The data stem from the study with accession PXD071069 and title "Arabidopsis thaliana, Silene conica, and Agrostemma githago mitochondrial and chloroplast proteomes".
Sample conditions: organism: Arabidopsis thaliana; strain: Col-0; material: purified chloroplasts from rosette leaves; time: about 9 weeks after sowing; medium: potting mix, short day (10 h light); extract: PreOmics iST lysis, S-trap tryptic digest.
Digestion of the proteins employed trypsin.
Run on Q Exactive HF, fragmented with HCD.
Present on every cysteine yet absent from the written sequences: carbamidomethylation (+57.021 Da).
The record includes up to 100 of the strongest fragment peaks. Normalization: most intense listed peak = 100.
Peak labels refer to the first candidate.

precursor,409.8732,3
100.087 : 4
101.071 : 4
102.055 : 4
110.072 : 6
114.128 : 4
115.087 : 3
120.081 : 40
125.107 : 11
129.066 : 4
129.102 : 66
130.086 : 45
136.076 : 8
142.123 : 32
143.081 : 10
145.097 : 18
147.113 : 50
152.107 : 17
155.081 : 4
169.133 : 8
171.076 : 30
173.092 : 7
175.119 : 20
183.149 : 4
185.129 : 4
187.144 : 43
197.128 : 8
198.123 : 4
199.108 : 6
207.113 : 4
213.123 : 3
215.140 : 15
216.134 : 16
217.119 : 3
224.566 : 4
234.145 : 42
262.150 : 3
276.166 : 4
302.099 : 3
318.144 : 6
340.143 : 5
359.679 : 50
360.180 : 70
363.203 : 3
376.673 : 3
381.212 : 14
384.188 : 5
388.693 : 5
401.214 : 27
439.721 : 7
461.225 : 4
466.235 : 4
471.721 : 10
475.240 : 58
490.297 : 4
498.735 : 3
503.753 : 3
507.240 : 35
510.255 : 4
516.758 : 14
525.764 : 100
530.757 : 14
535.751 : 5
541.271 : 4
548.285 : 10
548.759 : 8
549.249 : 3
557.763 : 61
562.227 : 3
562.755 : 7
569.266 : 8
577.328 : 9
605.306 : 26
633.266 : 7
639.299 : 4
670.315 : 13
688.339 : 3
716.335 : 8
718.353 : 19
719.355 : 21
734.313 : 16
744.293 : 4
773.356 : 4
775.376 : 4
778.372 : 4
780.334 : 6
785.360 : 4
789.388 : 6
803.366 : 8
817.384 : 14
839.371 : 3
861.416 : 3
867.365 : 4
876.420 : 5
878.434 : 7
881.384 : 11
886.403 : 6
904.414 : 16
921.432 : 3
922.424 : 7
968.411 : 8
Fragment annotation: 147.113 [y1 +K]; 234.145 [y2 +S]; 381.212 [y3 +F]; 510.255 [y4 +E]; 639.299 [y5 +E]; 471.721 [y7++ +M[+15.9949]R]; 507.240 [y8++ +A]; 557.763 [y9++ +T]; 215.140 [b2 +LT]; 718.353 [b6]; 359.679 [b6++]; 129.102 [y1-H2O]; 130.086 [y1-NH3]; 216.134 [y2-H2O]; 217.119 [y2-NH3]; 363.203 [y3-H2O]; 778.372 [y6-NH3]; 878.434 [y7-CH4SO]; 439.721 [y7-CH4SO++]; 475.240 [y8-CH4SO++]; 525.764 [y9-CH4SO++]; 548.759 [y9-H2O++]; 549.249 [y9-NH3++]; 197.128 [b2-H2O]; 187.144 [a2]; 562.227 [M[+15.9949]REE internal]; 102.055 [immonium E]; 120.081 [immonium F]
Proposed peptide: LTAM[+15.9949]REEFSK (confident)
Molecular formula: C52H86N14O18S
Theoretical neutral mass: 1226.5965 Da
Mass error: +1.0 ppm
Intensity explained: 53%
Cleavages seen: 8 of 9